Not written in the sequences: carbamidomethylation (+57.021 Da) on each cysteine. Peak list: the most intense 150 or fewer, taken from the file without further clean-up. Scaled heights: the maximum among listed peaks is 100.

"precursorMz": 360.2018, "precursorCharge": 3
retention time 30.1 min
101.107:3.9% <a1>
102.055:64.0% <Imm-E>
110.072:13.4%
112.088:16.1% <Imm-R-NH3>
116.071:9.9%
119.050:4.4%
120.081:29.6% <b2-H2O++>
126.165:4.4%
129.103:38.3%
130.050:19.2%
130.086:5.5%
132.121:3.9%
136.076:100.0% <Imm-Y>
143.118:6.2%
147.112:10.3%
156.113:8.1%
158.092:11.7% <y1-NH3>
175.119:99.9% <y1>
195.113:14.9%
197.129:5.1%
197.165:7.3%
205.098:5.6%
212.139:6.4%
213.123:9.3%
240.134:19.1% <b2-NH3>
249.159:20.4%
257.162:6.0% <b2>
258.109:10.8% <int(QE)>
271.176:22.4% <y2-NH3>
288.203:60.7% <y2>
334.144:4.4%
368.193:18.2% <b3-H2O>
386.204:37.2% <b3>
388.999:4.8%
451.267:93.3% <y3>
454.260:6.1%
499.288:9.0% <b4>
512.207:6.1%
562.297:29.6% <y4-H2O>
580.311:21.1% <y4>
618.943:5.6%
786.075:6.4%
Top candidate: KQELEYLR (very strong, 99%)
Monoisotopic mass: 1077.5819 Da
Precursor error: +1.6 ppm
Bond coverage: 6 of 7
Protein match: Endonuclease/exonuclease/phosphatase familyprotein (TPE_0469, S5ZSB1)
Residues: 233-240
Order not shown by the fragments: K1-Q2

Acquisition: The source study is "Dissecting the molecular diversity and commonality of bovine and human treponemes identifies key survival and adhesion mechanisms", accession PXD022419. Experimental condition: organism: Treponema pedis; material: cell pellet. Digest: trypsin. The mass spectrometer was Q Exactive.